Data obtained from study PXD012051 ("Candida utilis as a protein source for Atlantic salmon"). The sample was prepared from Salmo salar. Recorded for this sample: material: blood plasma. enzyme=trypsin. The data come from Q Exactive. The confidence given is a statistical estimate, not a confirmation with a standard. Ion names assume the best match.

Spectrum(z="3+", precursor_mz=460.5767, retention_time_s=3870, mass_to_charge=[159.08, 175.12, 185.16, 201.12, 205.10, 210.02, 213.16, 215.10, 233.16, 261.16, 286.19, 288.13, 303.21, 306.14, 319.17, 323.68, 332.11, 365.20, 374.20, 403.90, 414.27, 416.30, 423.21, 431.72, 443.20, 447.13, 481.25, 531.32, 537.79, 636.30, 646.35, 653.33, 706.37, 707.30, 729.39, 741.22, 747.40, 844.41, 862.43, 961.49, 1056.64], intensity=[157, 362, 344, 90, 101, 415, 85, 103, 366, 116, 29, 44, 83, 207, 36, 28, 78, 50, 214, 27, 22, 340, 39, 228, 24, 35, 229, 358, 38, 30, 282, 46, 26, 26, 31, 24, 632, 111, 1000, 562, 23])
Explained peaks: y1 +R (175.12), y2 +K (303.21), y3 +L (416.30), y4 +D (531.32), y5 +D (646.35), y5++ (323.68), y6 +T (747.40), y6++ (374.20), y7 +D (862.43), y7++ (431.72), y8 +V (961.49), y8++ (481.25), y9++ +I (537.79), b2 +TG (159.08), b3 +F (306.14), y2-NH3 (286.19), y6-H2O (729.39), y7-H2O (844.41), y7-NH3++ (423.21), b3-H2O (288.13), int IV-CO (185.16), int GF (205.10), int IV (213.16), int VD (215.10), int FI-CO (233.16), int FI (261.16), int DTD (332.11), int DTDD (447.13)
Candidates:
1. TGFIVDTDDLKR: very high, 99%
Mods: none; Calculated mass: 1378.7092 Da; Mass error: -0.7 ppm; Cleavages seen: 10 of 11; Observed mass: 1378.708 Da; Termini: one end was not made by the enzyme